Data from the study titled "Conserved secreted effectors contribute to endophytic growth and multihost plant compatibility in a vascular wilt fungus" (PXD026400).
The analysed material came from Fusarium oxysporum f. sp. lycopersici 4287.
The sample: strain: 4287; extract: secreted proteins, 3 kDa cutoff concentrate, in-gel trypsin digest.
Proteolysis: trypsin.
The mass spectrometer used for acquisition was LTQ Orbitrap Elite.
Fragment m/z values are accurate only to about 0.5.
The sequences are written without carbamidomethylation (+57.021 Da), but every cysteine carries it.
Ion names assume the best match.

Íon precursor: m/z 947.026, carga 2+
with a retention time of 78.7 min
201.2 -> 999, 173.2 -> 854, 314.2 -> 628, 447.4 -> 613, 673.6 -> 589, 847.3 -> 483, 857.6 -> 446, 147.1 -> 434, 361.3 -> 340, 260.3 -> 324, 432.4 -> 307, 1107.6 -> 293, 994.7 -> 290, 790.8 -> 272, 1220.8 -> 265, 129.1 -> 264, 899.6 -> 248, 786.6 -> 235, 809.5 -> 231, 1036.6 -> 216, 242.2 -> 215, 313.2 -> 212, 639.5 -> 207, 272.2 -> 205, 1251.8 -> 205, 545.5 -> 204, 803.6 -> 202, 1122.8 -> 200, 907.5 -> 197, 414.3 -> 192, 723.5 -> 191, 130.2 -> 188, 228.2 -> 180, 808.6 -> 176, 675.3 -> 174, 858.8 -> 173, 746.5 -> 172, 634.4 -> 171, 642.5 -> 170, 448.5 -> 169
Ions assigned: 147.1 = y1 +K | 260.3 = y2 +L | 361.3 = y3 +T | 432.4 = y4 +A | 545.5 = y5 +L | 673.6 = y7 +GA | 786.6 = y8 +I | 857.6 = y9 +A | 994.7 = y10 +H | 1122.8 = y11 +Q | 1251.8 = y12 +E | 790.8 = y15++ +AQE | 847.3 = y16++ +L | 201.2 = b2 +TV | 314.2 = b3 +L | 642.5 = b6 +AQE | 899.6 = b8 +EQ | 1036.6 = b9 +H | 1107.6 = b10 +A | 1220.8 = b11 +I | 639.5 = b12++ +G | 129.1 = y1-H2O | 242.2 = y2-H2O | 414.3 = y4-H2O | 173.2 = a2 | 858.8 = y9 M+1
ID: TVLAQEEQHAIGALATLK
Reliability: 99%
Chemical formula: C83H141N23O27
Monoisotopic mass: 1892.0367 Da
Bonds covered: 14 of 17
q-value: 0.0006
Species: Fusarium oxysporum
Precursor neutral mass: 1892.037 Da
Order not fixed by the main ion series: T1-V2, A4-E6